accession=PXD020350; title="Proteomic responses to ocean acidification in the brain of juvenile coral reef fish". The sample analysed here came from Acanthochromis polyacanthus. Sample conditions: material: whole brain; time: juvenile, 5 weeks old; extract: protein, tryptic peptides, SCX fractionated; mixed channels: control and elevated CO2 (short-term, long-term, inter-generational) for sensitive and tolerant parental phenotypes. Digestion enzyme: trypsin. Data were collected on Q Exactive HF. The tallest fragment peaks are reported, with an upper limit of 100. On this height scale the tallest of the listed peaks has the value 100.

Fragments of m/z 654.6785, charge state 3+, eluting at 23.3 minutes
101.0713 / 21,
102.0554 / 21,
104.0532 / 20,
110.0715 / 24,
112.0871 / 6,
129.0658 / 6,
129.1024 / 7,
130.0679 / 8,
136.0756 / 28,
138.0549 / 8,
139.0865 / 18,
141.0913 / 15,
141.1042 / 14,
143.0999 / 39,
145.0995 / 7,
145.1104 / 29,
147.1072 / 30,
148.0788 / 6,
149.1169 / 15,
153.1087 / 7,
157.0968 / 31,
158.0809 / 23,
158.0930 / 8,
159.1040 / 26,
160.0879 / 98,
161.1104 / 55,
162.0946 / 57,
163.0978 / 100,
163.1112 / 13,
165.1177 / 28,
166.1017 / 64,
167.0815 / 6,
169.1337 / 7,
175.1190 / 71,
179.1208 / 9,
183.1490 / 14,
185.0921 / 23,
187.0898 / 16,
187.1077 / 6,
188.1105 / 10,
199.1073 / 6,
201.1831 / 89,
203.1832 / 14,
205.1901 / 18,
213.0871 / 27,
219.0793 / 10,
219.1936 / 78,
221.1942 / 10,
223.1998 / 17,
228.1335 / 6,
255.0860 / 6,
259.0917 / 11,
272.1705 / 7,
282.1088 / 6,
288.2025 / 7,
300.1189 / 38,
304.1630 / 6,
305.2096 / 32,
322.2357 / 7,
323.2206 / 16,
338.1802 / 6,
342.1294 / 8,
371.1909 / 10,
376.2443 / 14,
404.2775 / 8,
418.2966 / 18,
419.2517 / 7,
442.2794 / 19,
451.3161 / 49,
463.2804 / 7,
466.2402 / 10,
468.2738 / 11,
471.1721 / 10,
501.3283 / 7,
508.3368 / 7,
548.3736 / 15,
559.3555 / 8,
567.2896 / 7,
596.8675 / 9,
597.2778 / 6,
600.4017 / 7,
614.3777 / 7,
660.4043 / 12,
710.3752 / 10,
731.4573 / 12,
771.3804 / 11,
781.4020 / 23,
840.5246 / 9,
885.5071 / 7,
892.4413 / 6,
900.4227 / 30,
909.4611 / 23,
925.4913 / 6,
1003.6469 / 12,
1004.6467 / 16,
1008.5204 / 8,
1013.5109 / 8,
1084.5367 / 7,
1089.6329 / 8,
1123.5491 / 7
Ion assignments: 102.0554 imm(E), 104.0532 imm(M), 112.0871 imm(R-NH3), 136.0756 imm(Y), 158.0930 y1-NH3, 175.1190 y1, 288.2025 y2, 305.2096 cleaved tag, 442.2794 y4-H2O, 468.2738 b1, 559.3555 y5, 660.4043 y6, 771.3804 b4, 900.4227 b5, 1013.5109 b6, 1084.5367 b7
Sequence: (itraq8)-YSSEEIAM(ox)ATVTALR [0.90]
Modifications: an iTRAQ 8-plex tag on the N-terminus and oxidation on M8; Elemental formula: C77[13C]7H140N21[15N]O29S; Calculated monoisotopic mass: 1961.0082 Da; Mass error: +2.8 ppm; Matched intensity: 16%; Bond coverage: 9 of 14; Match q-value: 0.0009; Source protein: Fructose-bisphosphate aldolase (A0A3Q1ERN4); Species: Acanthochromis polyacanthus; Measured neutral mass: 1961.014 Da